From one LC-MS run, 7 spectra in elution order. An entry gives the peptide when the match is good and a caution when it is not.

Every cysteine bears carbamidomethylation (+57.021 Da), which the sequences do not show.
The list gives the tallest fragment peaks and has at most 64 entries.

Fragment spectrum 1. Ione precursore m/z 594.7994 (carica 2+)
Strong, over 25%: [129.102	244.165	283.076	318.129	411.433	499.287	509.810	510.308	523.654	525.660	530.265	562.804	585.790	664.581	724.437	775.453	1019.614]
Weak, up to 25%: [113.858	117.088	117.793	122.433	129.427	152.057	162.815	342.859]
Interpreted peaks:
- 129.102: y1-H2O
- 244.165: y2
- 318.129: b3
- 499.287: y5
- 562.804: prec-CH4SO++
- 585.790: prec-H2O++
- 724.437: y7
Top candidate: TTDM(ox)PKPSAPK
Confidence: fairly confident, 90%
Mods: oxidation on M4 | Precursor error: -1.2 ppm | Matched intensity: 37% | Source protein: Testis-expressed protein 2 (TEX2, Q8IWB9) | Protein positions: 12-22 | Taxon: Homo sapiens

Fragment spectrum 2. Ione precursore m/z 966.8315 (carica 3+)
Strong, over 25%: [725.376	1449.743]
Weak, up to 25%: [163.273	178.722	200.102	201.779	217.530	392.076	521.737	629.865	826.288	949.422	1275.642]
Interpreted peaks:
- 725.376: b14++
- 1449.743: b14
Top candidate: APLGPRESGGHHRPGSYLDM(ox)KIHLEK
Confidence: tentative, 60%

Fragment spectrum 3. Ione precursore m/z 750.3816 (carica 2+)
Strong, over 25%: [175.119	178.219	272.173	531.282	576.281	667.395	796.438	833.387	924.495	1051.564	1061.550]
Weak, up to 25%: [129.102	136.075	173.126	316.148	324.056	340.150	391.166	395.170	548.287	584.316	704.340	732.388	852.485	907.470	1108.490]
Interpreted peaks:
- 175.119: y1
- 272.173: y2
- 340.150: b3
- 395.170: int HQE
- 531.282: y10++
- 548.287: a5
- 576.281: b5
- 667.395: y7
- 704.340: b6
- 796.438: y8
- 833.387: b7
- 907.470: y9-NH3
- 924.495: y9
- 1061.550: y10
Top candidate: (pyro)-QVEVHQEPGAAVPR
Confidence: confident, 99%
Mods: cyclisation to pyroglutamate on the N-terminus | Precursor error: -2.8 ppm | Matched intensity: 70% | Source protein: Solute carrier family 38 member 10 (SLC38A10, Q9HBR0) | Protein positions: 747-760 | Taxon: Homo sapiens

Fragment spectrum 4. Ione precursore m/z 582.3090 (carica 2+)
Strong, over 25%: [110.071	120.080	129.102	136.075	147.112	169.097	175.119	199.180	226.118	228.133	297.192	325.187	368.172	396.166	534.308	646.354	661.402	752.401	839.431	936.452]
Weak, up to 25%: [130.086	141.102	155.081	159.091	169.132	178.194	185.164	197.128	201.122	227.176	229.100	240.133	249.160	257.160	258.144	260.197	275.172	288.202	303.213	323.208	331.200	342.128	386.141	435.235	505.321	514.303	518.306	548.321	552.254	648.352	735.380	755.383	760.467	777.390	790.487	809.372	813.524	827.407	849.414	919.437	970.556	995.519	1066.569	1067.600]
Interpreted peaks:
- 129.102: y1-H2O
- 130.086: y1-NH3
- 136.075: Y immonium
- 141.102: a2
- 147.112: y1
- 169.097: b2
- 226.118: b3
- 228.133: int AGV
- 260.197: y2
- 297.192: a4
- 325.187: b4
- 839.431: y7
- 995.519: y9
Top candidate: PAGVPMSTYLK
Confidence: confident, 99%
Mods: none | Precursor error: -1.9 ppm | Matched intensity: 32% | Source protein: Ubiquinol-cytochrome c reductase complex assembly factor 6 (UQCC6, Q69YU5) | Protein positions: 2-12 | Taxon: Homo sapiens

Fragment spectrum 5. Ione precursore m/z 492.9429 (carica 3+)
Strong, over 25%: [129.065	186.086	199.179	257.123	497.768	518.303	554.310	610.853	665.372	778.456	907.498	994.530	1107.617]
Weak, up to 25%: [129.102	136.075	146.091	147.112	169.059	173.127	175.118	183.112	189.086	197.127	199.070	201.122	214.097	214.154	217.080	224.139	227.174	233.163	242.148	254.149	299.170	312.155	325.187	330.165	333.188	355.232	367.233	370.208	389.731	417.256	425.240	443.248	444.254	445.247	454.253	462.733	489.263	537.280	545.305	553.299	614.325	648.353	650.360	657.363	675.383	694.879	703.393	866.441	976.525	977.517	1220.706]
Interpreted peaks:
- 129.065: b2
- 129.102: y1-H2O
- 147.112: y1
- 173.127: int LS-CO
- 183.112: int LS-H2O
- 186.086: int GQ
- 189.086: int SE-CO
- 199.070: int SE-H2O
- 199.179: int LL-CO
- 201.122: int LS
- 214.154: int QL-CO
- 217.080: int SE
- 227.174: int LL
- 242.148: int QL
- 257.123: b3
- 299.170: int GQL
- 312.155: int LSE-H2O
- 330.165: int LSE
- 333.188: y5++
- 355.232: int QLL
- 370.208: b4
- 389.731: y6++
- 417.256: y3
- 443.248: int LLSE
- 445.247: y7-H2O++
- 454.253: y7++
- 497.768: y8++
- 518.303: y4
- 545.305: y9-H2O++
- 553.299: b6-NH3
- 554.310: y9++
- 610.853: y10++
- 665.372: y5
- 694.879: y12-NH3++
- 703.393: y12++
- 778.456: y6
- 907.498: y7
- 976.525: y8-H2O
- 994.530: y8
- 1107.617: y9
- 1220.706: y10
Top candidate: AGQLLSELFTNRK
Confidence: leaning, 70%
Close rivals: AGQLISELFTNRK [doubtful, 30%]
I/L variants: identical fragment masses.

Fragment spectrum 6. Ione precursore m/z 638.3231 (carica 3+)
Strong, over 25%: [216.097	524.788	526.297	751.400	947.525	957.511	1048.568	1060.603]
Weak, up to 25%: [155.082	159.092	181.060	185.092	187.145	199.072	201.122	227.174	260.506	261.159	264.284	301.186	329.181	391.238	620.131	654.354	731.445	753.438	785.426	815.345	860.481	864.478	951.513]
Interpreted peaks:
- 159.092: W immonium
- 187.145: a2
- 301.186: y3
- 526.297: y5
- 654.354: y6
- 957.511: y9
Top candidate: ITTWYQYGFVQPQGPK
Confidence: fairly confident, 90%
Mods: none | Precursor error: -2.3 ppm | Matched intensity: 19% | Source protein: Protein O-linked-mannose beta-1,4-N-acetylglucosaminyltransferase 2 (POMGNT2, Q8NAT1) | Protein positions: 239-254 | Taxon: Homo sapiens
Likely co-fragmented peptide: LDPSIFESLQK [z=2] - y6 751.400, y7 864.478, y8 951.513, y9 1048.568

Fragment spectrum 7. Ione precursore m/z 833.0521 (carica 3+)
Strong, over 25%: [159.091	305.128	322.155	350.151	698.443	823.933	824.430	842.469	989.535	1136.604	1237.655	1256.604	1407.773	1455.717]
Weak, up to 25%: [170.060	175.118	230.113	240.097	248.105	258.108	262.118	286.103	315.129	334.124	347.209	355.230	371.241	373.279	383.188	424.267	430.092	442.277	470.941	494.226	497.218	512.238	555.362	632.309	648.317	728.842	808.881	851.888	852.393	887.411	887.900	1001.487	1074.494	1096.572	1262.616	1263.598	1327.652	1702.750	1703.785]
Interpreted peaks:
- 159.091: W immonium
- 262.118: int FGG
- 322.155: a2
- 350.151: b2
- 373.279: y3
- 497.218: b3
- 698.443: y6
- 851.888: y15++
- 852.393: y15++ M+1
- 887.411: y16++
- 1074.494: y20++
- 1096.572: y9
- 1256.604: y10
- 1327.652: y11
- 1455.717: y13
- 1702.750: y15
Top candidate: WYFGGLASCGAACCTHPLDLLK
Confidence: fairly confident, 90%
Mods: only the fixed ones | Precursor error: -1.7 ppm | Matched intensity: 40% | Source protein: Mitochondrial dicarboxylate carrier (SLC25A10, Q9UBX3) | Protein positions: 10-31 | Taxon: Homo sapiens
Likely co-fragmented peptide: QEGLTFFGTELAPVR [z=2] - y1 175.118, b2 258.108, b3 315.129, y3 371.241, y4 442.277, y5 555.362, y8 842.469, y9 989.535, y10 1136.604, y11 1237.655

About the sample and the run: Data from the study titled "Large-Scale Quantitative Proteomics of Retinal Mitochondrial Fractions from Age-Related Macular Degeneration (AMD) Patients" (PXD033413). Sample species: Homo sapiens. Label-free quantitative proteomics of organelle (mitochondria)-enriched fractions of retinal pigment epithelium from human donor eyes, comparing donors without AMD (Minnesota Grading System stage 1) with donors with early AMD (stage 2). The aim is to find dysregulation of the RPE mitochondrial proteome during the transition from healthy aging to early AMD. RPE pellets freeze/thawed, differential centrifugation to organelle-enriched fraction; surfactant cocktail extraction, precipitation, on-pellet tryptic digestion; nano-LC (65 cm C18, 180 min) Orbitrap Fusion Lumos DDA, HCD, 240k MS1 (IonStar label-free). Sample conditions: material: retinal pigment epithelium, organelle-enriched fraction; clinical group: no AMD (Minnesota Grading System stage 1). Proteolysis: trypsin. Instrument: Orbitrap Fusion Lumos.